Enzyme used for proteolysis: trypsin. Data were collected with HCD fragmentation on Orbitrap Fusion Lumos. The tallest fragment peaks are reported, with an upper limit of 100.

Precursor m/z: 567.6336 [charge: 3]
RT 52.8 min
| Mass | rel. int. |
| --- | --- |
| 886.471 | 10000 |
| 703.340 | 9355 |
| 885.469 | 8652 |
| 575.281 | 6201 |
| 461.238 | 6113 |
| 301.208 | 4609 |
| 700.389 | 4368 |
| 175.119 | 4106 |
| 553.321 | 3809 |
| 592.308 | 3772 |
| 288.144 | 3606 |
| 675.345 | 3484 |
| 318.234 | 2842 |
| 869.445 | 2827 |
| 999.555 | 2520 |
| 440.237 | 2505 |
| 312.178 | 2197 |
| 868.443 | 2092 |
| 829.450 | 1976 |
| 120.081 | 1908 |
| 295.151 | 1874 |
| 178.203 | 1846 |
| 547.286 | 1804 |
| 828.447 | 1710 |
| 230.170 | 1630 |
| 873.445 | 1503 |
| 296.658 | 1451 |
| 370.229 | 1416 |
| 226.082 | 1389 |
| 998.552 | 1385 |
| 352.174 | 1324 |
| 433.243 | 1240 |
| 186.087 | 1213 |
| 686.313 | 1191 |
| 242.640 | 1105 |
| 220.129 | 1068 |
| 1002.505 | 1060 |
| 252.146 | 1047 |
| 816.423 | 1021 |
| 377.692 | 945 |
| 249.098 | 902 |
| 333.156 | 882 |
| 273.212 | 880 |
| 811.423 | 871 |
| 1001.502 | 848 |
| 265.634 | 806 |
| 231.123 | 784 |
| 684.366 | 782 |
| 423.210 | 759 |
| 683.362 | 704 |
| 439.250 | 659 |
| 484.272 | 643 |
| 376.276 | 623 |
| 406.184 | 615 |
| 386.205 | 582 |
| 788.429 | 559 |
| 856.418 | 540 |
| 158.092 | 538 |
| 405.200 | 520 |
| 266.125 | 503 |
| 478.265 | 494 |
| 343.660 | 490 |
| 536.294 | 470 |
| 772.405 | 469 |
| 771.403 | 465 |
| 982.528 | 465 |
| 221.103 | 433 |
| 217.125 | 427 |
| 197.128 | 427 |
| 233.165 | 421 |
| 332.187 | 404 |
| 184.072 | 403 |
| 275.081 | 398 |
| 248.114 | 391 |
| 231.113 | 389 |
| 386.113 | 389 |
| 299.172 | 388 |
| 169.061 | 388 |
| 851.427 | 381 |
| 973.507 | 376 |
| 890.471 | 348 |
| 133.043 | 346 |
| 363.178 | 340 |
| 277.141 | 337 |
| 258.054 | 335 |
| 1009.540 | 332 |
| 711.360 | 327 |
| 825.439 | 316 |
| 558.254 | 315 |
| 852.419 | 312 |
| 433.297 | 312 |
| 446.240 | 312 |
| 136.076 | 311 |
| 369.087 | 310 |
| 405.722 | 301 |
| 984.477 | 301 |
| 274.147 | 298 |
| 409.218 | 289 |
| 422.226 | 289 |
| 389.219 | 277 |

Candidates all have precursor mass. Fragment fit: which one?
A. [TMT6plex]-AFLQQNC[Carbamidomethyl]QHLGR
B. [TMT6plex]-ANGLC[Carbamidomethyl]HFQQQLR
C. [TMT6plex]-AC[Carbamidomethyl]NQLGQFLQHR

Answer: C
Ion matches (b and y): 2 for A, 2 for B and 15 for C.

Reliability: near certain, 99%
Peak annotations: 175.119 [y1] | 312.178 [y2] | 440.237 [y3] | 553.321 [y4] | 700.389 [y5] | 828.447 [y6] | 885.469 [y7] | 998.552 [y8] | 301.208 [b1] | 461.238 [b2] | 575.281 [b3] | 703.340 [b4] | 816.423 [b5] | 873.445 [b6] | 1001.502 [b7] | 158.092 [y1-NH3] | 295.151 [y2-NH3] | 422.226 [y3-H2O] | 423.210 [y3-NH3] | 536.294 [y4-NH3] | 683.362 [y5-NH3] | 811.423 [y6-NH3] | 868.443 [y7-NH3] | 558.254 [b3-NH3] | 686.313 [b4-NH3] | 856.418 [b6-NH3] | 984.477 [b7-NH3] | 273.212 [a1] | 433.243 [a2] | 547.286 [a3] | 675.345 [a4] | 788.429 [a5] | 973.507 [a7] | 186.087 [internal-GQ] | 266.125 [internal-QH] | 275.081 [internal-C[Carbamidomethyl]N] | 299.172 [internal-QLG] | 333.156 [internal-GQF] | 389.219 [internal-QFL] | 446.240 [internal-LGQF] | 120.081 [F immonium] | 133.043 [C(cam) immonium] | 230.170 [tag ion] | 1002.505 [b7 isotope]